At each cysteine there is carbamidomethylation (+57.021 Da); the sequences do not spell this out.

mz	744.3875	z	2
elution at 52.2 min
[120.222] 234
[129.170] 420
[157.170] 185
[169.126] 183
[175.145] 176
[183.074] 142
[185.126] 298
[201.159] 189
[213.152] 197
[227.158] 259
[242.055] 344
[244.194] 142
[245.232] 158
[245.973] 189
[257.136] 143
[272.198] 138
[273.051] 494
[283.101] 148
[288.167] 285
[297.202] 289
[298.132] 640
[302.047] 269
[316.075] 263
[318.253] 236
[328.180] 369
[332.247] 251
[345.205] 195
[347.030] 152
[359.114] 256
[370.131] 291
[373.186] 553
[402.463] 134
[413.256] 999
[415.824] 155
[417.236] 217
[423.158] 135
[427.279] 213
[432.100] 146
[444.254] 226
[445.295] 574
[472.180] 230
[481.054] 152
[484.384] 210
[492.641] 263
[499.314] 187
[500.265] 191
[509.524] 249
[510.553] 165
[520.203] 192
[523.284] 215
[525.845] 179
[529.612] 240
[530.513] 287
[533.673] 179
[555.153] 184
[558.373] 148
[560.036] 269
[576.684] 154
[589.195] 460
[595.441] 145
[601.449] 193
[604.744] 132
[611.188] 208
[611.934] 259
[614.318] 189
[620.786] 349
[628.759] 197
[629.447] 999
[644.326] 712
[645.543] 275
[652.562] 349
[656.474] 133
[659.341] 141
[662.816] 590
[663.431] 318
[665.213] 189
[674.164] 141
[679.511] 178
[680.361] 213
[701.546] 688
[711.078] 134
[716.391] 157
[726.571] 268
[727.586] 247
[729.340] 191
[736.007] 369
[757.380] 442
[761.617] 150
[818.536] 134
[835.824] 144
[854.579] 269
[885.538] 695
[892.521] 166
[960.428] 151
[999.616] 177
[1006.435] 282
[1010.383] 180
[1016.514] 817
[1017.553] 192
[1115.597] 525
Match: ALGMVMQLPERDK, probability 0.90
Chemical formula: C63H110N18O19S2 | Precursor mass error: -2.1 ppm | Intensity explained: 13% | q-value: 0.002 | Protein: ATP-dependent zinc metalloprotease FtsH (ftsH, A0A1S1P8X0) | Residues: 446-458 | Species: Methylorubrum extorquens | Neutral mass: 1486.760 Da | Residues the ladder does not order: A1-L2, G3-M4, M6-L8, P9-K13
Fragment ions:
ion	m/z
b_2	185.126
b_4	373.186
y_5	644.326
b_12-NH3++	662.816
y_8	1016.514
y_9	1115.597

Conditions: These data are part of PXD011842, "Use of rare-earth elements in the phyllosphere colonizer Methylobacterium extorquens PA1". Source species: Methylorubrum extorquens PA1. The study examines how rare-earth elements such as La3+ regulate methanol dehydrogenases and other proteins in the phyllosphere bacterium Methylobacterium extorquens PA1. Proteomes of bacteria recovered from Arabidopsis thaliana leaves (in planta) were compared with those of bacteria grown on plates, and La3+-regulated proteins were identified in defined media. Recorded for this sample: strain: PA1; material: bacterial cells. Digest: trypsin. How were the spectra acquired? On Orbitrap Fusion, using HCD.